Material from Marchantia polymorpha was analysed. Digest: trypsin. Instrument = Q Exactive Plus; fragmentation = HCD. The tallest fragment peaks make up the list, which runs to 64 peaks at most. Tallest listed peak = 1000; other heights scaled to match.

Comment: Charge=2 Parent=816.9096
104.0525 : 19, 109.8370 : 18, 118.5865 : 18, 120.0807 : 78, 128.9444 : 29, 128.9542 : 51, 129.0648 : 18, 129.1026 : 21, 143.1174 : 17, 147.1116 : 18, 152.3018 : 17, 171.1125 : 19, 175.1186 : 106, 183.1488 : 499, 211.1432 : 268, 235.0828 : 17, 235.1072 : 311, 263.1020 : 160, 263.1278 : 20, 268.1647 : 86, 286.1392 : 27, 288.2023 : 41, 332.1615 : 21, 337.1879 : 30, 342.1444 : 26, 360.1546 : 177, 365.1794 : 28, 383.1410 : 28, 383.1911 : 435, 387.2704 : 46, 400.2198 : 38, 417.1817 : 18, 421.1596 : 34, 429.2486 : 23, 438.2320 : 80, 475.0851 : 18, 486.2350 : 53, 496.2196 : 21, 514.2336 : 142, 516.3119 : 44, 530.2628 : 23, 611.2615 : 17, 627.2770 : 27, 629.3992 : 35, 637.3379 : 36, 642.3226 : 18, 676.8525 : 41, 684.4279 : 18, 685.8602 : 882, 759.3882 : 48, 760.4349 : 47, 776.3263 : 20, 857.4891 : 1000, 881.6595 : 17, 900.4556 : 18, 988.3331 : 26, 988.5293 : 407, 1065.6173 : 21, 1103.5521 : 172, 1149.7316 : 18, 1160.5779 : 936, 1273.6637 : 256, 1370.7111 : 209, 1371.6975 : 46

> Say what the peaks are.
mz,ion
175.1186,y1 +R
288.2023,y2 +L
387.2704,y3 +V
516.3119,y4 +E
629.3992,y5 +L
760.4349,y6 +M
857.4891,y7 +P
429.2486,y7++
988.5293,y8 +M
1103.5521,y9 +D
1160.5779,y10 +G
1273.6637,y11 +L
637.3379,y11++
1370.7111,y12 +P
685.8602,y12++
759.3882,y13++ +F
263.1020,b2 +DF
360.1546,b3 +P
530.2628,b5 +LG
776.3263,b7 +DM
676.8525,y12-H2O++
342.1444,b3-H2O
627.2770,b6-H2O
235.1072,a2
332.1615,a3
143.1174,int LG-CO
171.1125,int LG
183.1488,int PL-CO
211.1432,int PL
268.1647,int PLG
286.1392,int LGD
383.1911,int PLGD
417.1817,int LGDM
514.2336,int PLGDM
104.0525,imm. M
120.0807,imm. F

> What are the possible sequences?
DFPLGDMPMLEVLR
ID confidence: 99%

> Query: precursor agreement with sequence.
The theoretical m/z is 816.9098, which gives an error of -0.3 ppm.

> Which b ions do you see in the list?
b2, b3, b5 and b7.